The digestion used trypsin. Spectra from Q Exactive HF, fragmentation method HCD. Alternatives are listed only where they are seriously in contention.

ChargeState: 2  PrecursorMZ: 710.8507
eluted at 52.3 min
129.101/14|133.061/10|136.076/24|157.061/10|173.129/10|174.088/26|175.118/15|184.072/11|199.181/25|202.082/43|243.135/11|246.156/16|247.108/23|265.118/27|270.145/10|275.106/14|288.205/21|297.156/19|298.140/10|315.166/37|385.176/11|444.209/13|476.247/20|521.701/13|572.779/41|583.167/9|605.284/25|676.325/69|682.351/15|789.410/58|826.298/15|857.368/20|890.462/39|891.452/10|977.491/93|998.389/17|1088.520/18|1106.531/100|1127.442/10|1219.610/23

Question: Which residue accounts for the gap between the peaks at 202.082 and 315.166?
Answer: Gap 113.084: leucine or isoleucine (L/I), residue mass 113.084.

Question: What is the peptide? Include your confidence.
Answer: NSLESTLAETEAR
P(correct): 99%

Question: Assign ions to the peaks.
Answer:
  175.118 y1
  246.156 y2
  476.247 y4
  605.284 y5
  676.325 y6
  789.410 y7
  890.462 y8
  977.491 y9
  1106.531 y10
  1219.610 y11
  202.082 b2
  315.166 b3
  444.209 b4
  1088.520 y10-18
  184.072 b2-18
  297.156 b3-18
  298.140 b3-17
  174.088 a2
  243.135 int LE